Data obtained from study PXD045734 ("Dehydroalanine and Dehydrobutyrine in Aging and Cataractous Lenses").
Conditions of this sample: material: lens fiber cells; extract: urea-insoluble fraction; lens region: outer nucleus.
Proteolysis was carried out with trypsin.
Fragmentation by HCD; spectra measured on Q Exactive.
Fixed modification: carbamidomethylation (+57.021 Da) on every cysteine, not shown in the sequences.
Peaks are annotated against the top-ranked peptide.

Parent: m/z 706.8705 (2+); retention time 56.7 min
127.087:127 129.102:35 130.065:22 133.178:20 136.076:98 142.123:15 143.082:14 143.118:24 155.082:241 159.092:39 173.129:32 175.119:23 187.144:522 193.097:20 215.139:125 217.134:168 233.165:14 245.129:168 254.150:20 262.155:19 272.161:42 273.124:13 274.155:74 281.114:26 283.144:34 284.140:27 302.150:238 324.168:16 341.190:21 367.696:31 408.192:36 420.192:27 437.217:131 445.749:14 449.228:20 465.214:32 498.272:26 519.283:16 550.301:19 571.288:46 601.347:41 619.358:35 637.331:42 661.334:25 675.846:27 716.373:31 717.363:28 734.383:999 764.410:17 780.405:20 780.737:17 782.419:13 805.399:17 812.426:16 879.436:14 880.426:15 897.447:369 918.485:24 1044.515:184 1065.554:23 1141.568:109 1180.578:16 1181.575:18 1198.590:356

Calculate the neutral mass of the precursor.
The m/z less the proton mass (1.00728), all multiplied by 2, is 1411.726 Da.

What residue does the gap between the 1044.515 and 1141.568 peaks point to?
A difference of 97.053 is observed; it matches proline (P), residue mass 97.053.

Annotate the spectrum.
ion	m/z
internal GP-CO	127.087
Y immonium	136.076
internal GP	155.082
a2+	187.144
b2+	215.139
internal PF-CO	217.134
internal PF	245.129
b3-H2O+	254.150
b3+	272.161
y2+	281.114
internal GPF	302.150
y6++	367.696
internal PFY	408.192
y7++	449.228
internal GPFY	465.214
b5-H2O+	498.272
y4+	550.301
y9++	571.288
internal PSRLF	601.347
y5+	637.331
b6-H2O+	661.334
y6-H2O+	716.373
y6-NH3+	717.363
y6+	734.383
y7-H2O+	879.436
y7-NH3+	880.426
y7+	897.447
y8+	1044.515
y9+	1141.568
y10-H2O+	1180.578
y10-H2O+ 13C	1181.575
y10+	1198.590

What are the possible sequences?
TLGPFYPSRLFD
Conf.: 98%
Alternatives: n/a

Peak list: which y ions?
y2, y4, y5, y6, y7, y8, y9 and y10.

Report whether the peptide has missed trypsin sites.
Yes, 1: after R9.

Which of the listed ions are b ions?
b2 and b3.